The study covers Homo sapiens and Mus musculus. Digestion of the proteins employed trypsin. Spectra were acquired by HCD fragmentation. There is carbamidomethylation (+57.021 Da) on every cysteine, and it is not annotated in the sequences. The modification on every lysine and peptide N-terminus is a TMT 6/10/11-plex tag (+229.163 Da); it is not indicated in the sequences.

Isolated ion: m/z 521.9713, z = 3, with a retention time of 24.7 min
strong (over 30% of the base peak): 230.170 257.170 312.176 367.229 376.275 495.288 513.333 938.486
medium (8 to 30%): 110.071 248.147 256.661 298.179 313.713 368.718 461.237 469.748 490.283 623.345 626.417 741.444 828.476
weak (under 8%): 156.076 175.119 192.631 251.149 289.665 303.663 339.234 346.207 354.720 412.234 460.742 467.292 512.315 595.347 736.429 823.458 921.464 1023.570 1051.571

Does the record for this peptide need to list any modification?
No reportable modification.

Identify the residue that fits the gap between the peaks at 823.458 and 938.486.
Gap: 115.028 | Match: aspartate (D) | Residue mass: 115.027

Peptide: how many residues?
9 residues.

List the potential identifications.
HQQLSDLHK (confidence 0.99)

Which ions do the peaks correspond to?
[(110.071, "imm H"), (230.170, "intact tag"), (248.147, "b2 2+"), (251.149, "int(LH)"), (257.170, "y2 2+"), (303.663, "b3-NH3 2+"), (312.176, "b3 2+"), (313.713, "y3 2+"), (339.234, "a1"), (367.229, "b1"), (368.718, "b4 2+"), (376.275, "y1"), (412.234, "b5 2+"), (460.742, "b6-H2O 2+"), (461.237, "b6-NH3 2+"), (467.292, "a2"), (469.748, "b6 2+"), (495.288, "b2"), (513.333, "y2"), (595.347, "a3"), (623.345, "b3"), (626.417, "y3"), (736.429, "b4"), (741.444, "y4"), (823.458, "b5"), (828.476, "y5"), (921.464, "b6-NH3"), (938.486, "b6"), (1023.570, "a7"), (1051.571, "b7")]

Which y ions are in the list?
y1, y2, y3, y4 and y5.